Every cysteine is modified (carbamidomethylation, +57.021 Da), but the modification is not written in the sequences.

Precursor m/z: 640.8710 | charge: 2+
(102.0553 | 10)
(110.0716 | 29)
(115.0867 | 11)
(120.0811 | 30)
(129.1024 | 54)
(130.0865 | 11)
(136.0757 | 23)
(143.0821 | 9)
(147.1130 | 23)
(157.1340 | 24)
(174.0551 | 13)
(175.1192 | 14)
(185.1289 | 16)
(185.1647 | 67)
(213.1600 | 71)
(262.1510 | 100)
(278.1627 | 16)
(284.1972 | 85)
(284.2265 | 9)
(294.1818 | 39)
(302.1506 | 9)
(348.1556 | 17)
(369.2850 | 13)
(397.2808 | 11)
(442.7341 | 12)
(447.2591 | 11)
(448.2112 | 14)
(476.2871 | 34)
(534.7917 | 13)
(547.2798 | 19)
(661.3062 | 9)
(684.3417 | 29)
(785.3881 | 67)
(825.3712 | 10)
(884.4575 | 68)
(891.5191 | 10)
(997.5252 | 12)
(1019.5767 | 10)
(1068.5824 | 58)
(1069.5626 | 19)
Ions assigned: 175.1192 -> y1 +R, 262.1510 -> y2 +S, 448.2112 -> y4 +AD, 547.2798 -> y5 +V, 684.3417 -> y6 +H, 785.3881 -> y7 +T, 884.4575 -> y8 +V, 442.7341 -> y8^2, 1068.5824 -> y10 +AI, 534.7917 -> y10^2, 213.1600 -> b2 +LV, 284.1972 -> b3 +A, 397.2808 -> b4 +I, 1019.5767 -> b10, 185.1647 -> a2, 369.2850 -> a4, 157.1340 -> internal-AI-CO, 185.1289 -> internal-AI, 110.0716 -> Imm-H
Ranked matches:
  LVAIVTHVADSR, very strong
Molecular formula: C56H97N17O17
Calculated monoisotopic mass: 1279.7248 Da
Precursor mass error: +2.0 ppm
Matched intensity: 66%
Species: Anaerostipes caccae

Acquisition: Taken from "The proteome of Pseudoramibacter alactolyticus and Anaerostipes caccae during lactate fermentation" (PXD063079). Species in the dataset: Anaerostipes caccae and Pseudoramibacter alactolyticus. The sample: material: cells; time: mid-exponential phase. Peptides were generated by digestion with trypsin. How were the spectra acquired? On Q Exactive, using HCD.